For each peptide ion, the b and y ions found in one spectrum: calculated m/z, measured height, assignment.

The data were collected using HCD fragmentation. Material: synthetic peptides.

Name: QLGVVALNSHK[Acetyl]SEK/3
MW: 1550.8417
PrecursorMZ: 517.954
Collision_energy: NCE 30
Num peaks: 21
147.1128 220 y1
242.1499 100 b2
276.1554 20 y2
299.1714 80 b3
335.6796 30 y5²⁺
363.1874 80 y3
379.1956 60 y6²⁺
436.2170 120 y7²⁺
492.7591 300 y8²⁺
528.2776 599 y9²⁺
533.2930 140 y4
577.8118 999 y10²⁺
627.3461 60 y11²⁺
655.8568 529 y12²⁺
670.3519 110 y5
703.3754 20 b13²⁺
712.3988 60 y13²⁺
757.3839 200 y6
871.4268 270 y7
984.5109 120 y8
1055.5480 130 y9

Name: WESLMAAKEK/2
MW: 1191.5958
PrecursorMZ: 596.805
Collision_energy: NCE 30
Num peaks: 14
147.1128 100 y1
276.1554 50 y2
316.1292 320 b2
403.1612 90 b3
404.2504 80 y3
439.2442 50 y8²⁺
475.2875 80 y4
503.7655 10 y9²⁺
546.3246 170 y5
677.3651 240 y6
790.4492 150 y7
877.4811 999 y8
1006.5237 270 y9
1046.4976 30 b9

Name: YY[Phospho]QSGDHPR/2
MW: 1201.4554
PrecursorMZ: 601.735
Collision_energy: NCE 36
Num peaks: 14
175.1190 250 y1
272.1717 689 y2
334.6592 20 y6²⁺
398.6884 20 y7²⁺
407.1003 739 b2
409.2306 999 y3
520.2033 120 y8²⁺
524.2576 60 y4
535.1588 180 b3
581.2791 340 y5
668.3110 829 y6
796.3696 619 y7
931.2982 80 b7
1039.3993 260 y8

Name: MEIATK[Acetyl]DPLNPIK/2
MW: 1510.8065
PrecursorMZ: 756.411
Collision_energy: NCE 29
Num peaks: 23
147.1128 70 y1
260.1969 10 y2
261.0904 999 b2
357.2496 420 y3
374.1744 380 b3
445.2115 110 b4
471.2926 140 y4
483.7846 40 y8²⁺
534.3084 150 y9²⁺
546.2592 40 b5
569.8270 60 y10²⁺
626.3690 130 y11²⁺
681.4294 689 y6
716.3647 20 b6
796.4564 440 y7
831.3917 60 b7
966.5618 340 y8
1041.5286 20 b9
1067.6095 669 y9
1138.6466 739 y10
1155.5714 40 b10
1251.7307 230 y11
1380.7733 30 y12

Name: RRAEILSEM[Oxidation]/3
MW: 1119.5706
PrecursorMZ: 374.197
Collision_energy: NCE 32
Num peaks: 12
157.1084 30 b2²⁺
166.0532 360 y1
192.6269 20 b3²⁺
257.1483 999 b4²⁺
313.6903 370 b5²⁺
370.2323 470 b6²⁺
384.2466 20 b3
413.7483 370 b7²⁺
478.2696 190 b8²⁺
513.2892 40 b4
626.3733 100 b5
739.4573 30 b6

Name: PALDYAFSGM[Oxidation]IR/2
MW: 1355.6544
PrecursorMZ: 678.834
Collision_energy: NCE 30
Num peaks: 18
169.0972 999 b2
175.1190 90 y1
282.1812 320 b3
288.2030 40 y2
397.2082 719 b4
435.2384 40 y3
492.2599 130 y4
560.2715 180 b5
579.2919 310 y5
631.3086 120 b6
726.3604 619 y6
778.3770 30 b7
797.3975 659 y7
865.4091 10 b8
960.4608 500 y8
1075.4877 579 y9
1188.5718 430 y10
1259.6089 210 y11

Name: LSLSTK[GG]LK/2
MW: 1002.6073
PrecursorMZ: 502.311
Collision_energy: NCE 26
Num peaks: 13
147.1128 70 y1
201.1234 539 b2
260.1969 70 y2
314.2074 20 b3
401.2395 50 b4
402.2529 200 y6²⁺
445.7689 100 y7²⁺
603.3824 310 y4
690.4145 999 y5
744.4250 50 b6
803.4985 909 y6
857.5091 30 b7
890.5306 759 y7

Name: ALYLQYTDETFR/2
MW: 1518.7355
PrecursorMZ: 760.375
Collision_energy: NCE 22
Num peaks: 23
175.1190 50 y1
185.1284 220 b2
322.1874 80 y2
348.1918 999 b3
423.2350 100 y3
461.2758 390 b4
530.2407 110 y8²⁺
552.2776 80 y4
586.7828 130 y9²⁺
589.3344 260 b5
667.3046 190 y5
668.3144 569 y10²⁺
724.8564 40 y11²⁺
752.3978 170 b6
768.3522 460 y6
853.4454 40 b7
931.4156 779 y7
968.4724 20 b8
1059.4741 629 y8
1097.5150 20 b9
1172.5582 300 y9
1198.5626 10 b10
1335.6216 120 y10